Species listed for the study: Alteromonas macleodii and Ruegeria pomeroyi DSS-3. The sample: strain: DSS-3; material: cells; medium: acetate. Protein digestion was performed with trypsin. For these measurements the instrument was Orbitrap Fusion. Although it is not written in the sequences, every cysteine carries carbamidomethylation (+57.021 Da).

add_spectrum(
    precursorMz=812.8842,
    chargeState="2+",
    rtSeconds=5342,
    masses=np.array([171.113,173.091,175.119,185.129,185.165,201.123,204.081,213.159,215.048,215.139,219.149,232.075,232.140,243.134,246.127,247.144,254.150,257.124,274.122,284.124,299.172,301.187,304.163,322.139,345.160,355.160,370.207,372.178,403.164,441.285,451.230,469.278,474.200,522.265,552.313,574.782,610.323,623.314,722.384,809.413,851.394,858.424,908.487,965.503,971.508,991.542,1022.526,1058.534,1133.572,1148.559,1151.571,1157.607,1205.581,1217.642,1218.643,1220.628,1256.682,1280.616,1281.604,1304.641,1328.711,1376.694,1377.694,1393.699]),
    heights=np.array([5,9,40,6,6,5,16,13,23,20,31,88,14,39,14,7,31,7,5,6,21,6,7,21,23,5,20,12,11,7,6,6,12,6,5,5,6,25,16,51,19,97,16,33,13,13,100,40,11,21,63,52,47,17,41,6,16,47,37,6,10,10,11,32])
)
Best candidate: ACLEEGGVSVTAFER 0.99
Elemental formula: C68H109N19O25S | Explained intensity: 50% | Source protein: 5-oxoprolinase subunit A (pxpA, Q5LMA4) | Residues: 239-253 | Species: Ruegeria pomeroyi | Measured neutral mass: 1623.754 Da
Annotated peaks:
| m/z | ion |
|---|---|
| 173.091 | internal-TA |
| 175.119 | y1 |
| 201.123 | internal-VT |
| 204.081 | a2 |
| 215.139 | internal-LE-CO |
| 232.075 | b2 |
| 243.134 | internal-LE |
| 246.127 | internal-CL-CO |
| 274.122 | internal-CL |
| 304.163 | y2 |
| 345.160 | b3 |
| 372.178 | internal-LEE |
| 403.164 | internal-CLE |
| 451.230 | y3 |
| 474.200 | b4 |
| 522.265 | y4 |
| 623.314 | y5 |
| 722.384 | y6 |
| 809.413 | y7 |
| 908.487 | y8 |
| 965.503 | y9 |
| 1022.526 | y10 |
| 1133.572 | y11-H2O |
| 1151.571 | y11 |
| 1280.616 | y12 |
| 1393.699 | y13 |
Likely co-fragmented peptide: SAYVGPTVSIESEMR (2+), giving b3 322.139, y7 851.394, y10 1148.559, y11 1205.581